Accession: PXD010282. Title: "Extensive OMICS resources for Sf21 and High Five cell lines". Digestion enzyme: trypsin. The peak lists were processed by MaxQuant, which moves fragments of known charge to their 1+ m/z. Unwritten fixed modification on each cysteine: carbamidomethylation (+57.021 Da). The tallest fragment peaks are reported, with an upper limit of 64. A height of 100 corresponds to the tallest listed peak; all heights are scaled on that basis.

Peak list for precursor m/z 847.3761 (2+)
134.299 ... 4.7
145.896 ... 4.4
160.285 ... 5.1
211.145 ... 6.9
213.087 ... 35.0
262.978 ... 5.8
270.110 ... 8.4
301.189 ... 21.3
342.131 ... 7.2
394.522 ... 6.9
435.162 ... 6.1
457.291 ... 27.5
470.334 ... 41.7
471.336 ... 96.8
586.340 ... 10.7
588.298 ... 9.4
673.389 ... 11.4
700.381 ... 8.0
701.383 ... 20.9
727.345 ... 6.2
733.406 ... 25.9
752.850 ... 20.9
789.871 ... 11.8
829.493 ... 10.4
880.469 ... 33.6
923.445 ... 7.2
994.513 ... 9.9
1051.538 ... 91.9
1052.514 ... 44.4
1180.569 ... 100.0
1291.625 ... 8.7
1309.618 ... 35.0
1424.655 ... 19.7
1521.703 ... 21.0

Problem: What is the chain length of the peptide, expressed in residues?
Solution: Its length is 15 residues.

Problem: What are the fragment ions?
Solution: 301.189 [y3+], 457.291 [y4+], 586.340 [y5+], 733.406 [y6+], 880.469 [y7+], 994.513 [y8+], 1051.538 [y9+], 1180.569 [y10+], 1309.618 [y11+], 1424.655 [y12+], 1521.703 [y13+], 789.871 [y14++], 270.110 [b3+], 1291.625 [y11-H2O+], 752.850 [y13-NH3++], 213.087 [internal PD], 342.131 [internal PDE]

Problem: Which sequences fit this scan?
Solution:
1. DGPDEEGNFFERPGK: 99%

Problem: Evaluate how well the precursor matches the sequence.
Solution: That is an error of -0.2 ppm, since the calculated m/z is 847.3763.